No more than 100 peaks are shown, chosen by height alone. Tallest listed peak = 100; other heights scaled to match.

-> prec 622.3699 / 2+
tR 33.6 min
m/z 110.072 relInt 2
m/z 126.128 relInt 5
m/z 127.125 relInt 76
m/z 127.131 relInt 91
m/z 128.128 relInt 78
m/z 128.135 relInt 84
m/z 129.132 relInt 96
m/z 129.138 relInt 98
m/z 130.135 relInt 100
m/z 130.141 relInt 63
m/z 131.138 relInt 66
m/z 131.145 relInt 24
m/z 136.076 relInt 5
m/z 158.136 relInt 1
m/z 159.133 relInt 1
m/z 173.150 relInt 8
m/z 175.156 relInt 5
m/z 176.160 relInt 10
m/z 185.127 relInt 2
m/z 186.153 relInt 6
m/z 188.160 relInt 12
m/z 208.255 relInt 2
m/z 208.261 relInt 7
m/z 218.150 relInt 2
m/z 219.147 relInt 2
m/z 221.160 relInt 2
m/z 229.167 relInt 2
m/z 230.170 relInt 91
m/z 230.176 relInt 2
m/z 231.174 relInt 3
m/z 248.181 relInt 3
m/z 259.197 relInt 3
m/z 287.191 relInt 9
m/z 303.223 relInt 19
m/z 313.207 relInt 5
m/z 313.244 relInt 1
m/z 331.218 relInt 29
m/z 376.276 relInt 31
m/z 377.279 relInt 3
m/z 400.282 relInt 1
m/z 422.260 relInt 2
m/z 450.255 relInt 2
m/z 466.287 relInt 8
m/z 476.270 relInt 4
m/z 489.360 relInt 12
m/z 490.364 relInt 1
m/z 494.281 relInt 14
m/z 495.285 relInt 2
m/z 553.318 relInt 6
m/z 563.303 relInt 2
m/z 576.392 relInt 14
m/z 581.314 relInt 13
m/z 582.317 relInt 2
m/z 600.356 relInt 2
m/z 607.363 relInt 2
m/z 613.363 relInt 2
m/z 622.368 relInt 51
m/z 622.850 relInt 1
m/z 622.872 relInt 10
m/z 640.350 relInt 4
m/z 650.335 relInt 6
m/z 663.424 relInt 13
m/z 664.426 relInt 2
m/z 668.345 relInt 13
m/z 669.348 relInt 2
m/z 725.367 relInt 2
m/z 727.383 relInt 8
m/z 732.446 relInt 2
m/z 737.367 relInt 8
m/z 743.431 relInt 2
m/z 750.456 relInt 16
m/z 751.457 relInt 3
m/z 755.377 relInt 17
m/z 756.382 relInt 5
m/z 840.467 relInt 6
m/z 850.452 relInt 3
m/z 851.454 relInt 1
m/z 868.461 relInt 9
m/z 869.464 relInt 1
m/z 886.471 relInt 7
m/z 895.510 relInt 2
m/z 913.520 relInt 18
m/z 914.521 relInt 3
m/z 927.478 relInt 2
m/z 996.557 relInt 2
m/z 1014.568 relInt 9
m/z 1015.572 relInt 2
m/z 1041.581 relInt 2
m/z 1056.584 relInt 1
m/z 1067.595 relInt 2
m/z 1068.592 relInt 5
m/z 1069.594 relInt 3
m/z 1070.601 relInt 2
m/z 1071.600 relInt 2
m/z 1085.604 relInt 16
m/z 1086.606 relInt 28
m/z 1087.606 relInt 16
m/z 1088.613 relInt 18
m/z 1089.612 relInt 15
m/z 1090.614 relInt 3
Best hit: [+229.1629]-TYSSSLK[+229.1629] (0.99)
Mods: a TMT 6/10/11-plex tag on the N-terminus and a TMT 6/10/11-plex tag on K7
Elemental formula: C50[13C]8H96N10[15N]2O17
Monoisotopic mass: 1242.7225 Da
Intensity explained: 84%
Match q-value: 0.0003
Protein's organism: Homo sapiens
Stretches of unproven order: none
Marked peaks: y(1)+ (376.276), y(2)+ (489.360), y(3)+ (576.392), y(4)+ (663.424), y(5)+ (750.456), y(6)+ (913.520), b(1)+ (331.218), b(2)+ (494.281), b(3)+ (581.314), b(4)+ (668.345), b(5)+ (755.377), b(6)+ (868.461), y(5)-H2O+ (732.446), y(6)-H2O+ (895.510), b(2)-H2O+ (476.270), b(3)-H2O+ (563.303), b(4)-H2O+ (650.335), b(5)-H2O+ (737.367), b(6)-H2O+ (850.452), a(1)+ (303.223), a(2)+ (466.287), a(3)+ (553.318), a(4)+ (640.350), a(5)+ (727.383), a(6)+ (840.467), parent-H2O++ (613.363), parent++ (622.368), imm Y (136.076), intact tag (230.170), reporter (126.128), reporter (127.125), reporter (127.131), reporter (128.128), reporter (128.135), reporter (129.132), reporter (129.138), reporter (130.135), reporter (130.141), reporter (131.138), reporter (131.145), intact tag iso1 (231.174), y(1)+ iso1 (377.279), y(2)+ iso1 (490.364), b(2)+ iso1 (495.285), b(3)+ iso1 (582.317), parent++ iso1 (622.872), y(4)+ iso1 (664.426), b(4)+ iso1 (669.348), y(5)+ iso1 (751.457), b(5)+ iso1 (756.382), b(6)-H2O+ iso1 (851.454), b(6)+ iso1 (869.464), y(6)+ iso1 (914.521)

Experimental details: The sample was obtained from Homo sapiens. Sample details: run type: fraction series; material: cells; fraction: 5. The peptides result from digestion with trypsin. For these measurements the instrument was Q Exactive HF and fragmentation was done by HCD.